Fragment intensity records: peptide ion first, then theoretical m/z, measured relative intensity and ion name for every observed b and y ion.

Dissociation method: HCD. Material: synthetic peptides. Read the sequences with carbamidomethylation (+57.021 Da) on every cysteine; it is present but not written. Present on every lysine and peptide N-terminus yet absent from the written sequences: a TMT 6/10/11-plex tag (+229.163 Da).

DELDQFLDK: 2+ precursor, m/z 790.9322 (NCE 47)
(345.20,100) [b_1]  (376.28,66) [y_1]  (474.24,61) [b_2]  (491.30,12) [y_2]
(587.32,13) [b_3]  (604.39,7) [y_3]  (702.35,59) [b_4]  (751.46,4) [y_4]
(830.41,16) [b_5]  (879.51,1) [y_5]  (977.48,3) [b_6]

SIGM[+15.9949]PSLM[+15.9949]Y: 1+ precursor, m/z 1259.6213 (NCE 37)
(317.20,52) [b_1]  (329.12,8) [y_2]  (430.29,40) [b_2]  (442.20,2) [y_3]
(487.31,100) [b_3]  (626.29,8) [y_5]  (634.34,24) [b_4]  (818.43,8) [b_6]
(931.51,4) [b_7]

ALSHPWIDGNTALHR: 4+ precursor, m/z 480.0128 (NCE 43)
(156.59,13) [y_2++]  (175.12,85) [y_1]  (213.13,6) [y_3++]  (248.65,3) [y_4++]
(295.15,22) [y_8+++]  (301.21,38) [b_1]  (312.18,55) [y_2]  (319.69,48) [b_4++]
(368.22,12) [b_5++]  (414.29,52) [b_2]  (425.26,80) [y_3]  (461.26,28) [b_6++]
(496.30,39) [y_4]  (501.32,100) [b_3]  (517.80,10) [b_7++]  (575.32,9) [b_8++]
(597.35,11) [y_5]  (603.83,9) [b_9++]  (638.38,89) [b_4]  (660.85,3) [b_10++]
(752.38,2) [y_13++]  (768.41,5) [y_7]  (883.44,9) [y_8]  (996.52,3) [y_9]

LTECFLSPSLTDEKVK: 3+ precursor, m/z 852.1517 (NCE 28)
(343.25,28) [b_1]  (376.28,36) [y_1]  (416.80,25) [y_3++]  (444.30,8) [b_2]
(475.34,10) [y_2]  (481.33,100) [y_4++]  (538.84,10) [y_5++]  (573.34,14) [b_3]
(589.36,7) [y_6++]  (733.38,9) [b_4]  (737.95,52) [y_9++]  (781.46,33) [y_10++]
(838.01,11) [y_11++]  (880.44,15) [b_5]  (911.54,12) [y_12++]  (991.56,11) [y_13++]
(993.53,17) [b_6]  (1040.56,9) [b_14++]  (1056.08,8) [y_14++]  (1076.67,7) [y_5]
(1080.56,20) [b_7]  (1090.09,16) [b_15++]  (1106.60,18) [y_15++]  (1593.80,7) [b_12]

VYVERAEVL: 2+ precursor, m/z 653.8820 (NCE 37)
(132.10,8) [y_1]  (231.17,18) [y_2]  (329.24,45) [b_1]  (438.76,34) [b_5++]
(474.28,8) [b_6++]  (492.30,29) [b_2]  (538.80,100) [b_7++]  (587.35,25) [y_5]
(588.33,35) [b_8++]  (591.37,41) [b_3]  (716.39,7) [y_6]  (720.41,28) [b_4]
(815.46,12) [y_7]  (978.53,57) [y_8]  (1076.59,3) [b_7]

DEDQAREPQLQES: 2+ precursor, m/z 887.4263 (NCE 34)
(106.05,7) [y_1]  (235.09,3) [y_2]  (345.20,54) [b_1]  (363.15,8) [y_3]
(472.74,20) [b_6++]  (474.24,21) [b_2]  (476.24,4) [y_4]  (537.26,22) [b_7++]
(585.78,6) [b_8++]  (589.27,100) [b_3]  (649.81,40) [b_9++]  (701.35,16) [y_6]
(706.35,22) [b_10++]  (717.33,14) [b_4]  (770.38,55) [b_11++]  (788.36,12) [b_5]
(830.39,1) [y_7]  (834.90,56) [b_12++]  (944.46,5) [b_6]  (986.49,4) [y_8]
(1073.51,8) [b_7]  (1185.59,28) [y_10]  (1298.62,4) [b_9]  (1300.61,7) [y_11]
(1411.70,5) [b_10]  (1429.66,11) [y_12]

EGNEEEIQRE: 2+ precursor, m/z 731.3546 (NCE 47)
(148.06,13) [y_1]  (304.16,16) [y_2]  (359.21,26) [b_1]  (432.22,10) [y_3]
(530.28,43) [b_3]  (545.30,41) [y_4]  (659.32,92) [b_4]  (674.35,22) [y_5]
(788.36,100) [b_5]  (803.39,19) [y_6]  (917.40,100) [b_6]  (1030.49,8) [b_7]
(1103.50,24) [y_9]  (1158.55,12) [b_8]